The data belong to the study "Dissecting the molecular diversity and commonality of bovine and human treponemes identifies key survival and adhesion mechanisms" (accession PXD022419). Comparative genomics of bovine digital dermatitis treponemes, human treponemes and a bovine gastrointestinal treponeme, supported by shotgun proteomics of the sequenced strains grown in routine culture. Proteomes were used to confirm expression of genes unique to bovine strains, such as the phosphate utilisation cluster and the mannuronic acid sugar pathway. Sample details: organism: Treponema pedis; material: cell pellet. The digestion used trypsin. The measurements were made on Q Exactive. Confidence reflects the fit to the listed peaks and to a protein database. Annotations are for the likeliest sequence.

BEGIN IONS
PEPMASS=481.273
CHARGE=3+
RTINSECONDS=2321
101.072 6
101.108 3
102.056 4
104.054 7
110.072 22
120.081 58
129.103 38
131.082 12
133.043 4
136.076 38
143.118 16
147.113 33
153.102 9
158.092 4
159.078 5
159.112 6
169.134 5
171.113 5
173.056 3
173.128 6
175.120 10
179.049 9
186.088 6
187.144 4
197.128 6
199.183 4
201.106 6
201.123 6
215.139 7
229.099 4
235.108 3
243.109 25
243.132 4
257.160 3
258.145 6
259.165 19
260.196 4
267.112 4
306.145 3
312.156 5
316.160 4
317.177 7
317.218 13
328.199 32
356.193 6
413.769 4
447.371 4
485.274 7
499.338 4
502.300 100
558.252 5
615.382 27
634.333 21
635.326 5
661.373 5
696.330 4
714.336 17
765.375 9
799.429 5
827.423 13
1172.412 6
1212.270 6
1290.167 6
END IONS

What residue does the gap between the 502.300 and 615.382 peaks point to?
That is a gap of 113.082, so it matches leucine or isoleucine (L/I) (residue mass 113.084).

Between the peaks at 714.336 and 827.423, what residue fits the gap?
The residue matching the gap of 113.087 is leucine or isoleucine (L/I), residue mass 113.084.

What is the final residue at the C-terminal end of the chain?
K (lysine).

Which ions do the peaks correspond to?
147.113 is y1, 260.196 is y2, 317.218 is y3, 159.112 is y3²⁺, 502.300 is y6, 615.382 is y7, 258.145 is b2, 485.274 is b4, 714.336 is b7, 827.423 is b8, 129.103 is y1-H2O, 696.330 is b7-H2O, 101.108 is a1, 799.429 is a8, 186.088 is int GGA, 243.109 is int GGAG, 102.056 is Imm-E

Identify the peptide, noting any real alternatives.
KENIDGGLIGGAGLK [high, 99%]

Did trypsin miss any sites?
1 missed: after K1.